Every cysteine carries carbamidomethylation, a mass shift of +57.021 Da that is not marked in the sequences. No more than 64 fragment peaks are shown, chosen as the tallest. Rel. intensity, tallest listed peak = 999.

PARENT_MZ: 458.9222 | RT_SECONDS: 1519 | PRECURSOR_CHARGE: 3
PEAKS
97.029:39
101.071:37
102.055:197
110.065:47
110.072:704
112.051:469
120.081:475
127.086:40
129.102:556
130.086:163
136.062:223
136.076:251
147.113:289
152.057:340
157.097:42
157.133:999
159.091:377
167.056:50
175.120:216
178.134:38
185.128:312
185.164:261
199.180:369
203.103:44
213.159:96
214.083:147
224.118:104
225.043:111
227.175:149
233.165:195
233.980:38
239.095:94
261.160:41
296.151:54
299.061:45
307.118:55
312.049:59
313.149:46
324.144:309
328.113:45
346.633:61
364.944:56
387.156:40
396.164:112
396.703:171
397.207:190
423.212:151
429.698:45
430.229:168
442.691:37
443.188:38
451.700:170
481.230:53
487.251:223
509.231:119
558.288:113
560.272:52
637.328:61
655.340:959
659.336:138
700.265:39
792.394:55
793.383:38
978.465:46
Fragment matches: 147.113 = y1 | 430.229 = y4 | 487.251 = y5 | 558.288 = y6 | 655.340 = y7 | 792.394 = y8 | 396.703 = y8^2+ | 185.128 = b2 | 129.102 = y1-18 | 130.086 = y1-17 | 637.328 = y7-18 | 481.230 = y9-17^2+ | 157.133 = a2 | 185.164 = internal-LV-28 | 199.180 = internal-LL-28 | 213.159 = internal-LV | 227.175 = internal-LL | 296.151 = internal-WH-28 | 324.144 = internal-WH | 423.212 = internal-VWH | 509.231 = internal-PAGPGE | 102.055 = E immonium | 110.072 = H immonium | 159.091 = W immonium
Best match: ALLVWHPAGPGEK 99%
Elemental formula: C65H99N17O16
Intensity explained: 61%
Source protein: Microtubule-associated protein 1S (MAP1S, Q66K74)
Protein positions: 414-426
Taxon: Homo sapiens
Observed mass: 1373.745 Da

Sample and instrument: This one is from Homo sapiens. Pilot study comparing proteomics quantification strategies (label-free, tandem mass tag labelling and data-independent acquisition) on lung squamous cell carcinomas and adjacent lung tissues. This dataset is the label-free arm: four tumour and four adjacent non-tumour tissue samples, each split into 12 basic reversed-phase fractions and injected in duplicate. Sample details: material: lung tissue; clinical group: lung squamous cell carcinoma tumor; method: label-free LC-MS/MS, Q Exactive, basic reversed-phase fractionation; fraction: bRPLC fraction 05. The spectra were recorded with HCD fragmentation.